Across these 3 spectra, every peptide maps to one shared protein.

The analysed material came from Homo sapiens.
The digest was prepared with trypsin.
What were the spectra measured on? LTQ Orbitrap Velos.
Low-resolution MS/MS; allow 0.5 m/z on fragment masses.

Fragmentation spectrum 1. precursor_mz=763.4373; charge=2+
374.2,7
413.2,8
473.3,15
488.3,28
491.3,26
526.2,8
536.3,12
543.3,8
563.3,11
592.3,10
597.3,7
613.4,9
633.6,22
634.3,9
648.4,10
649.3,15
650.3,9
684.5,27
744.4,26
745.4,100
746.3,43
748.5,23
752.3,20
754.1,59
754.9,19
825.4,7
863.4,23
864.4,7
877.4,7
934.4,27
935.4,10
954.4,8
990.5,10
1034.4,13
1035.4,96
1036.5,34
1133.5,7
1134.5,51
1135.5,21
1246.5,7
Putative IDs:
1) SATK[Label:2H(4)]VTADVINAAEK[Label:2H(4)], probability 0.99
Ions assigned:
mz,ion
374.2,b4-H2O+
473.3,b5-H2O+
491.3,b5+
536.3,y5+
592.3,b6+
649.3,y6+
684.5,y13++
748.5,y7+
754.1,p-H2O++
863.4,y8+
864.4,y8+ isotope
877.4,b9+
934.4,y9+
935.4,y9+ isotope
990.5,b10+
1035.4,y10+
1036.5,y10+ isotope
1134.5,y11+
1135.5,y11+ isotope
1246.5,b13+

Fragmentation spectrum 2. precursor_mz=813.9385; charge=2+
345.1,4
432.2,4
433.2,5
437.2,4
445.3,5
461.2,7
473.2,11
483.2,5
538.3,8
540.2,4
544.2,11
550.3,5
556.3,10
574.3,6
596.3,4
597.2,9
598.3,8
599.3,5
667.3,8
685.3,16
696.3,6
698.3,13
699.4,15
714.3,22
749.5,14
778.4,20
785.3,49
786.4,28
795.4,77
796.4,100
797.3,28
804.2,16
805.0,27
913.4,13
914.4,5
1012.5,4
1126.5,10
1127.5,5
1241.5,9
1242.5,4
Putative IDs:
1) AGTGVDNVDLEAATR[Label:13C(6)]K[Label:2H(4)], probability 0.99
Ions assigned:
mz,ion
473.2,a6+
483.2,b6-H2O+
538.3,y5-H2O+
556.3,y5+
597.2,b7-H2O+
667.3,y6-H2O+
685.3,y6+
696.3,b8-H2O+
699.4,y13++
714.3,b8+
778.4,y15++
805.0,p-H2O++
913.4,y8+
1012.5,y9+
1126.5,y10+
1127.5,y10+ isotope
1241.5,y11+
1242.5,y11+ isotope

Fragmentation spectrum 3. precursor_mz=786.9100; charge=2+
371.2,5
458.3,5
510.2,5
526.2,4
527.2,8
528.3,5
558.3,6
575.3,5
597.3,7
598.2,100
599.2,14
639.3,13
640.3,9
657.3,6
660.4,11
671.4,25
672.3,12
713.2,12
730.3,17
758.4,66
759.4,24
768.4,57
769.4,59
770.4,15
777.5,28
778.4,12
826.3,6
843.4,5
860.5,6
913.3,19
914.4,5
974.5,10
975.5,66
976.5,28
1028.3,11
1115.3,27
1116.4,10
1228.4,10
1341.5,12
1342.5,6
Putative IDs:
1) K[Label:2H(4)]VLISDSLDPC[Carbamidomethyl]C[Carbamidomethyl]R[Label:13C(6)], probability 0.99
Ions assigned:
mz,ion
458.3,b4+
527.2,b5-H2O+
558.3,y9++
598.2,y4+
599.2,y4+ isotope
660.4,b6+
671.4,y11++
713.2,y5+
730.3,b7-NH3+
826.3,y6+
843.4,b8-NH3+
860.5,b8+
913.3,y7+
914.4,y7+ isotope
975.5,b9+
976.5,b9+ isotope
1028.3,y8+
1115.3,y9+
1116.4,y9+ isotope
1228.4,y10+
1341.5,y11+
1342.5,y11+ isotope

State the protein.
D-3-phosphoglycerate dehydrogenase (PHGDH, O43175).

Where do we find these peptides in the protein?
KVLISDSLDPCCR (8-20), SATKVTADVINAAEK (55-69), AGTGVDNVDLEAATRK (76-91).

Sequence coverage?
Sequence coverage: 44/533 residues, 8%.